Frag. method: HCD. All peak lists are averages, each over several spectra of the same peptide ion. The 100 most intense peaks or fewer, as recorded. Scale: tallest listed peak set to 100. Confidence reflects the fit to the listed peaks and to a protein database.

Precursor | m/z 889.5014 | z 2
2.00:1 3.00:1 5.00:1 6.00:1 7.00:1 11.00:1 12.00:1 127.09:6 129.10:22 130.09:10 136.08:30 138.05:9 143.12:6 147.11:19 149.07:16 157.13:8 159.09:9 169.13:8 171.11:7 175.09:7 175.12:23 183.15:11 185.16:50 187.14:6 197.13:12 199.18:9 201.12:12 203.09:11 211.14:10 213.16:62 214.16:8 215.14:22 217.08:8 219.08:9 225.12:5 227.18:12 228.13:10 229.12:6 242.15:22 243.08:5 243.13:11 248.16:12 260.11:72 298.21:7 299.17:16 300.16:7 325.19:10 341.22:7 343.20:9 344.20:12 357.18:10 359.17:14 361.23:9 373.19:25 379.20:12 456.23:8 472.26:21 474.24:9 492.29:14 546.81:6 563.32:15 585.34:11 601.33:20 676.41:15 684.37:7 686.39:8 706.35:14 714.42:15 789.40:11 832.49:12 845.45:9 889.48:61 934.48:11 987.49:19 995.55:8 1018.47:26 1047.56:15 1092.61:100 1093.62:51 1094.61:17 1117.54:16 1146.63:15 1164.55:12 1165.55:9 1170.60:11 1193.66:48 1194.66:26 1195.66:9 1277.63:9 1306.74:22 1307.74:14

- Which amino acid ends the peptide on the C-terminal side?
  Lysine, symbol K.

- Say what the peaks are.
  147.11: y1 +K, 248.16: y2 +T, 379.20: y3 +M, 492.29: y4 +L, 563.32: y5 +A, 676.41: y6 +L, 832.49: y8 +GV, 1092.61: y10 +PY, 546.81: y10^2, 1193.66: y11 +T, 1306.74: y12 +L, 213.16: b2 +LV, 344.20: b3 +M, 472.26: b4 +Q, 585.34: b5 +L, 686.39: b6 +T, 129.10: y1-H2O, 130.09: y1-NH3, 185.16: a2, 187.14: internal LT-CO, 197.13: internal LT-H2O, 214.16: internal QL-CO, 215.14: internal LT, 242.15: internal QL, 260.11: internal MQ, 298.21: internal LAL, 325.19: internal QLT-H2O, 341.22: internal GVLA, 343.20: internal QLT, 359.17: internal VMQ, 373.19: internal MQL, 474.24: internal MQLT, 601.33: internal PYGVLA, 136.08: Imm-Y, 1093.62: y10 iso1, 1094.61: y10 iso2, 1194.66: y11 iso1, 1195.66: y11 iso2, 1307.74: y12 iso1

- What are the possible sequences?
  LVMQLTPYGVLALMTK, 99%

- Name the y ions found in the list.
  y1, y2, y3, y4, y5, y6, y8, y10, y11 and y12.

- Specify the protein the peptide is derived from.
  L-cystine transporter TcyP (tcyP, P77529), residues 232 to 247.